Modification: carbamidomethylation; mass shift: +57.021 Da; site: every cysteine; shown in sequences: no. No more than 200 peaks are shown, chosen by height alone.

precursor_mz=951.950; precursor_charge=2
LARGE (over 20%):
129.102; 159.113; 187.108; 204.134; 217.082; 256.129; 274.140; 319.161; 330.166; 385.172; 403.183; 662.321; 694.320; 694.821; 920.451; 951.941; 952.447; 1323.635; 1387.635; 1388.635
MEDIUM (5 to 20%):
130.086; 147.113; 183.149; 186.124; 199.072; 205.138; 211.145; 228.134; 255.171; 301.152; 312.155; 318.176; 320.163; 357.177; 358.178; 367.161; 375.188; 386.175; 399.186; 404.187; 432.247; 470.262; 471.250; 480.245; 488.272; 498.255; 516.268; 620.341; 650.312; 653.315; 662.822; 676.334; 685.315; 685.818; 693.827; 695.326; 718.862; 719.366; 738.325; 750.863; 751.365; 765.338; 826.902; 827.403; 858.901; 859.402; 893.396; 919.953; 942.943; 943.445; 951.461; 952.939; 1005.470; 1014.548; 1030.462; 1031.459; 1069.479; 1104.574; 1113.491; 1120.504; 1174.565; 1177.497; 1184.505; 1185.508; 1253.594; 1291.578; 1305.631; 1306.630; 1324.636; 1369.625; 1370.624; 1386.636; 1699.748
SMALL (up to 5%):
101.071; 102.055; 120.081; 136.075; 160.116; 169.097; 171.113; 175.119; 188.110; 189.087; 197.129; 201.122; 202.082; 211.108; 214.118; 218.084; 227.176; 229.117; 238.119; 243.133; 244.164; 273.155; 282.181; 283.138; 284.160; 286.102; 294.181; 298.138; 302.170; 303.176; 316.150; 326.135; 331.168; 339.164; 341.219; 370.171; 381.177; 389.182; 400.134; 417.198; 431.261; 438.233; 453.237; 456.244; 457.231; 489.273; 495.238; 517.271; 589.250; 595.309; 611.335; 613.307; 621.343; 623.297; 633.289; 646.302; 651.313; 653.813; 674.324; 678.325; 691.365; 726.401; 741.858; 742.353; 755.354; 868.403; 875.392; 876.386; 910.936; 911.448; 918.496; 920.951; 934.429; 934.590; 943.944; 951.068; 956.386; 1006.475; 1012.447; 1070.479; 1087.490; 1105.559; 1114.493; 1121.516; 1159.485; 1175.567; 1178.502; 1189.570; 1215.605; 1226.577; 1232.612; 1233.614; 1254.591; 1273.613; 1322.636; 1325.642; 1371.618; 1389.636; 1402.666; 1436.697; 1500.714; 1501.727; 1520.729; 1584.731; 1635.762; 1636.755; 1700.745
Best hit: SVSELPIVHRDWLNGK, carrying an iron(III) ion in place of three protons (+52.911 Da) at an undetermined site
Confidence: 0.90
Precursor neutral mass: 1901.885 Da
Interpreted peaks:
102.06	immonium E
129.10	y1-H2O
130.09	y1-NH3
147.11	y1
159.11	a2
160.12	a2 isotope
169.10	b2-H2O
183.15	internal-LP-CO
186.12	y2-H2O
187.11	b2
188.11	b2 isotope
189.09	internal-SE-CO
199.07	internal-SE-H2O
204.13	y2
205.14	y2 isotope
211.15	internal-LP
217.08	internal-SE
218.08	internal-SE isotope
228.13	internal-LN
243.13	internal-EL
256.13	b3-H2O
274.14	b3
298.14	internal-VSE-H2O
301.15	y3-NH3
312.16	internal-SEL-H2O
316.15	internal-VSE
318.18	y3
330.17	internal-SEL
331.17	internal-SEL isotope
375.19	a4
385.17	b4-H2O
386.18	b4-H2O isotope
403.18	b4
404.19	b4 isotope
431.26	y4
488.27	a5
489.27	a5 isotope
498.26	b5-H2O
516.27	b5
517.27	b5 isotope
589.25	y9²⁺
595.31	b6-H2O
613.31	b6
685.32	y11-H2O²⁺
685.82	y11-H2O²⁺ isotope
694.32	y11²⁺
694.82	y11²⁺ isotope
695.33	y11²⁺ 2nd isotope
726.40	b7
741.86	y12-H2O²⁺
742.35	y12-NH3²⁺
750.86	y12²⁺
751.37	y12²⁺ isotope
858.90	y14²⁺
859.40	y14²⁺ isotope
942.94	p-H2O²⁺
943.45	p-H2O²⁺ isotope
943.94	p-H2O²⁺ 2nd isotope
1159.49	y9-H2O
1177.50	y9
1178.50	y9 isotope
1369.63	y11-H2O
1370.62	y11-H2O isotope
1371.62	y11-H2O 2nd isotope
1387.64	y11
1388.64	y11 isotope
1389.64	y11 2nd isotope
1500.71	y12
1501.73	y12 isotope
1699.75	b14
1700.75	b14 isotope

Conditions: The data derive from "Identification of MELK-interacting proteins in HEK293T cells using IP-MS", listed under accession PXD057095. The sample comes from Homo sapiens. Recorded for this sample: strain: HEK293T; material: cell lysate; extract: anti-FLAG immunoprecipitate, 3×FLAG peptide eluate; time: 48 h after transfection. Enzyme used for proteolysis: trypsin. Fragmentation: HCD; instrument: Q Exactive HF.